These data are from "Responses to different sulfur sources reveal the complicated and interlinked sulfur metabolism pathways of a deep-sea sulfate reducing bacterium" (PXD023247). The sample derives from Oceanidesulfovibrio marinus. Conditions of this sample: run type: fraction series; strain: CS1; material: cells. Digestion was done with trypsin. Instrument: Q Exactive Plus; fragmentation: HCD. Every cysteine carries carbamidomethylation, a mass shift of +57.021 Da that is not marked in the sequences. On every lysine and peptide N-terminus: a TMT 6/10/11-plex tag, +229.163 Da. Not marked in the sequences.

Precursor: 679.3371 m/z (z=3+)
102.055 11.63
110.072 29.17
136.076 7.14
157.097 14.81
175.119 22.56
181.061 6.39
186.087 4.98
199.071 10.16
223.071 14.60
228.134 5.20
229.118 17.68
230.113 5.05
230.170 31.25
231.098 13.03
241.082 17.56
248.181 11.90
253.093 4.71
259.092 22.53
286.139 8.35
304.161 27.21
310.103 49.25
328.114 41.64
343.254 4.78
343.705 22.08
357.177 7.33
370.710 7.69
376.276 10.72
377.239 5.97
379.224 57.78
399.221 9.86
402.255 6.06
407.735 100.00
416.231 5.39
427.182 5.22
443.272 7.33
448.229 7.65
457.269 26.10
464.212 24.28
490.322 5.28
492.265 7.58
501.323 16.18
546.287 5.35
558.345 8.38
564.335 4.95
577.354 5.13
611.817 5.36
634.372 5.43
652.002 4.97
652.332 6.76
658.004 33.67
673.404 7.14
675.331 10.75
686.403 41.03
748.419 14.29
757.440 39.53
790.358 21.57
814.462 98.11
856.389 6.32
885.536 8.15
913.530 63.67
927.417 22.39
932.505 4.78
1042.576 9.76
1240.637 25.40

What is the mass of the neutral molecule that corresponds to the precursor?
By the relation M = (m/z − 1.00728) × 3, M is 2034.989 Da.

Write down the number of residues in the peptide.
A total of 15 residues.

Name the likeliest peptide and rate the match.
FLSGNM[Oxidation]TLHDELEER (confidence 0.99)

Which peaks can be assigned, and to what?
imm(E)	102.055
imm(H)	110.072
y(1)	175.119
intact tag	230.170
y(2)	304.161
b(1)	377.239
y(7)(2+)	464.212
b(2)	490.322
y(4)	546.287
b(3)	577.354
b(4)	634.372
p-CH4SO(3+)	658.004
y(5)	675.331
b(5)	748.419
y(6)	790.358
y(7)	927.417
b(7)-CH4SO	932.505

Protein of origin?
Pyridoxal phosphate-dependent aminotransferase family protein (DQK91_13205, A0A6P1ZG08), residues 81 to 95.

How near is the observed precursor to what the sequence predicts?
m/z (calc) = 679.3367; error = +0.6 ppm.

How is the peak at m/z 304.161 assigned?
Peak at m/z 304.161, assigned y(2): the last 2 residues (ER), charge 1+.

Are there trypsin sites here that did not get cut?
None were missed.